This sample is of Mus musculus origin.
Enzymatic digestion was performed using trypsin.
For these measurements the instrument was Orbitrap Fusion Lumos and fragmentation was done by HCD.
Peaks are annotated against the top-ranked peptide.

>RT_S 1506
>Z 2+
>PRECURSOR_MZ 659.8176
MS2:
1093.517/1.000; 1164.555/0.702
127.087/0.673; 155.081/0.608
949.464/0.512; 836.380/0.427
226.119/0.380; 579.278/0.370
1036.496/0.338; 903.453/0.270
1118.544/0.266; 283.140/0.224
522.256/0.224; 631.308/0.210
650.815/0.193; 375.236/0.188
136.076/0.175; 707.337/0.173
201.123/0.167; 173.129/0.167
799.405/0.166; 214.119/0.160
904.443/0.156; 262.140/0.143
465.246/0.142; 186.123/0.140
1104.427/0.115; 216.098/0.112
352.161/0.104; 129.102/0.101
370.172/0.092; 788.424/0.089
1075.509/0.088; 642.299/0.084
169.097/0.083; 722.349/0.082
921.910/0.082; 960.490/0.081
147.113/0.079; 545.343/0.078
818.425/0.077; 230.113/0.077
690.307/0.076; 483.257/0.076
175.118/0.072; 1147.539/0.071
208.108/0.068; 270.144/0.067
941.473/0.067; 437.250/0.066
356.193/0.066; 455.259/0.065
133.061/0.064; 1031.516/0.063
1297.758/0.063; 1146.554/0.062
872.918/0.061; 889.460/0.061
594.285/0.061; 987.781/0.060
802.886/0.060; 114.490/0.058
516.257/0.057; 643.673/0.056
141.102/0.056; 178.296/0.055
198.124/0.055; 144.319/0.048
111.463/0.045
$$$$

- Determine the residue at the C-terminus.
  Lysine, written K.

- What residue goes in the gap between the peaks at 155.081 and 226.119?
  Gap 71.038: alanine (A), residue mass 71.037.

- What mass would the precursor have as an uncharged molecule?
  Using (m/z − 1.00728) × 2, the mass is 1317.621 Da.

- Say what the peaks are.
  {"147.113": "y1", "262.140": "y2", "522.256": "y4", "579.278": "y5", "707.337": "y6", "836.380": "y7", "949.464": "y8", "1036.496": "y9", "1093.517": "y10", "1164.555": "y11", "631.308": "y12^2", "155.081": "b2", "226.119": "b3", "283.140": "b4", "370.172": "b5", "483.257": "b6", "129.102": "y1-H2O", "690.307": "y6-NH3", "1075.509": "y10-H2O", "1146.554": "y11-H2O", "208.108": "b3-H2O", "352.161": "b5-H2O", "465.246": "b6-H2O", "594.285": "b7-H2O", "722.349": "b8-H2O", "127.087": "a2", "198.124": "a3", "455.259": "a6", "650.815": "parent-H2O^2", "141.102": "internal PA-CO", "169.097": "internal PA", "173.129": "internal SI-CO", "201.123": "internal SI", "216.098": "internal AGS", "136.076": "imm Y"}

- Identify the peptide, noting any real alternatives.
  {"GPAGSIEQGPYDK": 0.99}

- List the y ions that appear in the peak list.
  y1, y2, y4, y5, y6, y7, y8, y9, y10, y11 and y12.

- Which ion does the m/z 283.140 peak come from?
  That peak, m/z 283.140, is b4: the first 4 residues (GPAG), charge 1+.

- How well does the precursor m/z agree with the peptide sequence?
  m/z (calc) = 659.8173; error = +0.4 ppm.